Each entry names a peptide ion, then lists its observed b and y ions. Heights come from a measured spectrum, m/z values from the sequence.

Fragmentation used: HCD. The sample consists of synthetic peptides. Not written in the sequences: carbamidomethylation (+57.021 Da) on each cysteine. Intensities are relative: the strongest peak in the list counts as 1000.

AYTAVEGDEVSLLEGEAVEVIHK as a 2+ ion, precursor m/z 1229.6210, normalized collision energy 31
{235.108, 380} [b2]
{284.172, 803} [y2]
{336.155, 817} [b3]
{397.256, 563} [y3]
{407.193, 916} [b4]
{496.324, 479} [y4]
{506.261, 563} [b5]
{625.367, 465} [y5]
{635.304, 253} [b6]
{724.435, 268} [y6]
{795.472, 366} [y7]
{807.352, 211} [b8]
{924.515, 99} [y8]
{936.395, 268} [b9]
{981.536, 761} [y9]
{1035.463, 141} [b10]
{1110.579, 662} [y10]
{1112.571, 127} [y21 2+]
{1223.663, 662} [y11]
{1336.747, 296} [y12]
{1423.779, 1000} [y13]
{1522.848, 324} [y14]
{1651.890, 155} [y15]
{1766.917, 70} [y16]
{1823.938, 268} [y17]
{1952.981, 169} [y18]

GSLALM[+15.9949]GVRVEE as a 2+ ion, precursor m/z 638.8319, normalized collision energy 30
{145.061, 40} [b2]
{148.060, 80} [y1]
{258.145, 350} [b3]
{277.103, 40} [y2]
{329.182, 510} [b4]
{376.171, 30} [y3]
{418.203, 70} [y7 2+]
{442.266, 120} [b5]
{451.250, 70} [b9 2+]
{474.745, 180} [y8 2+]
{510.263, 70} [y9 2+]
{532.273, 460} [y4]
{566.805, 70} [y10 2+]
{589.301, 50} [b6]
{631.341, 140} [y5]
{646.323, 40} [b7]
{688.362, 900} [y6]
{745.391, 30} [b8]
{835.398, 1000} [y7]
{901.492, 110} [b9]
{948.482, 670} [y8]
{1000.561, 90} [b10]
{1019.519, 480} [y9]
{1132.603, 40} [y10]

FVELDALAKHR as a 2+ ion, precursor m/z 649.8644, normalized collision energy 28
{175.119, 300} [y1]
{247.144, 820} [b2]
{312.178, 360} [y2]
{376.187, 670} [b3]
{405.733, 70} [y7 2+]
{440.273, 230} [y3]
{462.275, 280} [y8 2+]
{489.271, 90} [b4]
{494.279, 10} [b9 2+]
{511.310, 470} [y4]
{526.796, 1000} [y9 2+]
{576.330, 380} [y10 2+]
{604.298, 120} [b5]
{624.394, 320} [y5]
{675.335, 110} [b6]
{695.431, 530} [y6]
{788.419, 60} [b7]
{810.458, 790} [y7]
{859.456, 40} [b8]
{923.542, 500} [y8]
{987.551, 10} [b9]
{1052.585, 860} [y9]
{1124.610, 20} [b10]
{1151.653, 30} [y10]

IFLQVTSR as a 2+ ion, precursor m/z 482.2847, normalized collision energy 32
{175.119, 60} [y1]
{261.160, 440} [b2]
{295.666, 10} [y5 2+]
{352.208, 30} [y6 2+]
{363.199, 140} [y3]
{374.244, 30} [b3]
{462.267, 370} [y4]
{590.326, 550} [y5]
{703.410, 1000} [y6]
{850.478, 340} [y7]

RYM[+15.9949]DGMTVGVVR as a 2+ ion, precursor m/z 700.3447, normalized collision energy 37
{175.119, 650} [y1]
{274.187, 80} [y2]
{320.172, 20} [b2]
{373.256, 20} [y3]
{430.277, 50} [y4]
{529.346, 100} [y5]
{582.234, 150} [b4]
{630.393, 60} [y6]
{761.434, 20} [y7]
{818.455, 1000} [y8]
{871.344, 80} [b7]
{933.482, 130} [y9]
{970.412, 20} [b8]
{1027.434, 150} [b9]
{1126.502, 70} [b10]
{1225.570, 20} [b11]

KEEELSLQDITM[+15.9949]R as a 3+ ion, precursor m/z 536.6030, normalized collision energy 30
{175.119, 70} [y1]
{212.105, 10} [y3 2+]
{258.145, 50} [b2]
{268.647, 50} [y4 2+]
{322.154, 100} [y2]
{326.160, 10} [y5 2+]
{358.677, 70} [b6 2+]
{387.187, 40} [b3]
{390.189, 100} [y6 2+]
{415.219, 20} [b7 2+]
{423.202, 680} [y3]
{446.731, 60} [y7 2+]
{479.248, 20} [b8 2+]
{516.230, 130} [b4]
{536.286, 470} [y4]
{536.761, 40} [b9 2+]
{611.311, 50} [y10 2+]
{629.314, 290} [b5]
{651.313, 1000} [y5]
{716.346, 760} [b6]
{717.345, 230} [b12 2+]
{779.372, 450} [y6]
{829.430, 370} [b7]
{892.456, 40} [y7]
{957.489, 30} [b8]
{979.488, 10} [y8]
{1072.516, 140} [b9]

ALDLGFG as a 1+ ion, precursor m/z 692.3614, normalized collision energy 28
{185.128, 90} [b2]
{223.108, 110} [y2]
{280.129, 140} [y3]
{300.155, 880} [b3]
{393.213, 230} [y4]
{413.239, 440} [b4]
{470.261, 730} [b5]
{508.240, 150} [y5]
{617.329, 1000} [b6]

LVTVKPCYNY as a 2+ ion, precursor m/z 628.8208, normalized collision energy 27
{182.081, 170} [y1]
{213.160, 640} [b2]
{296.124, 110} [y2]
{314.207, 160} [b3]
{413.276, 40} [b4]
{459.187, 20} [y3]
{522.745, 20} [y8 2+]
{538.284, 10} [b9 2+]
{541.371, 20} [b5]
{619.218, 10} [y4]
{716.271, 560} [y5]
{798.454, 40} [b7]
{844.366, 310} [y6]
{943.434, 140} [y7]
{961.518, 90} [b8]
{1044.482, 1000} [y8]
{1075.560, 70} [b9]
{1143.550, 70} [y9]

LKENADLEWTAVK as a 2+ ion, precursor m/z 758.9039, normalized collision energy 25
{147.113, 125} [y1]
{242.186, 375} [b2]
{246.181, 75} [y2]
{317.218, 100} [y3]
{371.229, 175} [b3]
{418.266, 125} [y4]
{485.272, 50} [b4]
{556.309, 75} [b5]
{600.798, 50} [b10 2+]
{604.345, 150} [y5]
{671.336, 100} [b6]
{702.362, 550} [y12 2+]
{733.388, 150} [y6]
{784.420, 50} [b7]
{846.472, 175} [y7]
{913.463, 100} [b8]
{961.499, 275} [y8]
{1032.536, 200} [y9]
{1099.542, 50} [b9]
{1146.579, 400} [y10]
{1200.589, 50} [b10]
{1271.627, 150} [b11]
{1275.622, 1000} [y11]
{1370.695, 100} [b12]

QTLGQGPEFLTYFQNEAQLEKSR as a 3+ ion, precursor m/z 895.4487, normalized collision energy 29
{175.119, 70} [y1]
{230.114, 270} [b2]
{262.151, 120} [y2]
{343.198, 70} [b3]
{390.246, 170} [y3]
{400.219, 200} [b4]
{416.238, 40} [y7 2+]
{480.759, 20} [y8 2+]
{519.289, 140} [y4]
{528.278, 60} [b5]
{537.781, 70} [y9 2+]
{585.299, 30} [b6]
{601.810, 70} [y10 2+]
{632.373, 150} [y5]
{675.344, 150} [y11 2+]
{756.876, 160} [y12 2+]
{760.431, 140} [y6]
{807.400, 300} [y13 2+]
{811.394, 50} [b8]
{831.468, 240} [y7]
{863.942, 230} [y14 2+]
{937.476, 240} [y15 2+]
{958.463, 30} [b9]
{960.511, 130} [y8]
{1001.997, 60} [y16 2+]
{1050.523, 550} [y17 2+]
{1071.547, 40} [b10]
{1074.554, 330} [y9]
{1079.034, 1000} [y18 2+]
{1143.063, 90} [y19 2+]
{1171.574, 480} [y20 2+]
{1202.612, 230} [y10]
{1228.116, 260} [y21 2+]
{1278.640, 30} [y22 2+]
{1349.681, 280} [y11]
{1512.744, 160} [y12]
{1613.792, 160} [y13]
{1726.876, 50} [y14]
{1873.944, 20} [y15]

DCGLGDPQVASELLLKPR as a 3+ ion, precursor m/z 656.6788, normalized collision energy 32
{175.119, 20} [y1]
{272.172, 220} [y2]
{276.065, 260} [b2]
{333.086, 450} [b3]
{400.267, 190} [y3]
{446.170, 40} [b4]
{478.300, 10} [y8 2+]
{503.192, 20} [b5]
{513.351, 120} [y4]
{513.819, 30} [y9 2+]
{563.353, 30} [y10 2+]
{618.219, 30} [b6]
{626.435, 110} [y5]
{627.382, 20} [y11 2+]
{675.909, 1000} [y12 2+]
{733.422, 60} [y13 2+]
{739.519, 80} [y6]
{761.933, 340} [y14 2+]
{818.475, 70} [y15 2+]
{843.330, 20} [b8]
{846.986, 240} [y16 2+]
{868.561, 60} [y7]
{955.594, 210} [y8]
{1026.631, 360} [y9]
{1125.699, 160} [y10]
{1253.758, 30} [y11]
{1350.810, 40} [y12]